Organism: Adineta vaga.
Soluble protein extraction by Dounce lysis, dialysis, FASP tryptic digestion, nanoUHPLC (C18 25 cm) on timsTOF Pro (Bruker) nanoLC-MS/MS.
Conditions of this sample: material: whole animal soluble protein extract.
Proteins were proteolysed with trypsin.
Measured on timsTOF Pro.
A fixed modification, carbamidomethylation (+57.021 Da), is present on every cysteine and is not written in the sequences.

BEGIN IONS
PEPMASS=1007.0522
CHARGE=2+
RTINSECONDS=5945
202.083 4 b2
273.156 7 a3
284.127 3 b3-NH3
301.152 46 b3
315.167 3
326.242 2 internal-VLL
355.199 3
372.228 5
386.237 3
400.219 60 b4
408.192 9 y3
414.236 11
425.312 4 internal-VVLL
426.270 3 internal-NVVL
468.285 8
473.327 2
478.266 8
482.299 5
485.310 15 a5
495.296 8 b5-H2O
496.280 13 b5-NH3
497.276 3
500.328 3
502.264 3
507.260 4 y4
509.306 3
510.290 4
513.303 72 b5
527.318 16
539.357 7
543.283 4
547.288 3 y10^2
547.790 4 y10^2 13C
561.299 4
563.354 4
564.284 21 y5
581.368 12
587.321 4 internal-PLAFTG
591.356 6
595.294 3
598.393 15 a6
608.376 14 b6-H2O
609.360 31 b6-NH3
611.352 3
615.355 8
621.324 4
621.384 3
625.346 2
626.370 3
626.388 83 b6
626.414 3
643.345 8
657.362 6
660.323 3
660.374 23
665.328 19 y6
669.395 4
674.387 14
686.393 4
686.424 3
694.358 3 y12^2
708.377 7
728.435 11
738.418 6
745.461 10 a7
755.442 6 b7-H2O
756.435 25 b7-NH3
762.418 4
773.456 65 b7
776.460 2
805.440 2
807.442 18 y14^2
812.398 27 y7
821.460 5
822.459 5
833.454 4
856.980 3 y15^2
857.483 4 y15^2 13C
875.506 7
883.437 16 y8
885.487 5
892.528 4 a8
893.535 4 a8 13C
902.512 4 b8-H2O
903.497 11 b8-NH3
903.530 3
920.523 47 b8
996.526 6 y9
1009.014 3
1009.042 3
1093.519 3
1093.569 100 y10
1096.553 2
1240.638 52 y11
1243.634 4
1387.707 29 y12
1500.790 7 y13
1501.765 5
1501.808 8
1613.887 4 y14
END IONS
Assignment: SNVVLLFFPLAFTGVCTK
Chance of being right: 99%
Lower-ranked matches: none in contention
Elemental formula: C96H149N21O24S
Observed mass: 2012.090 Da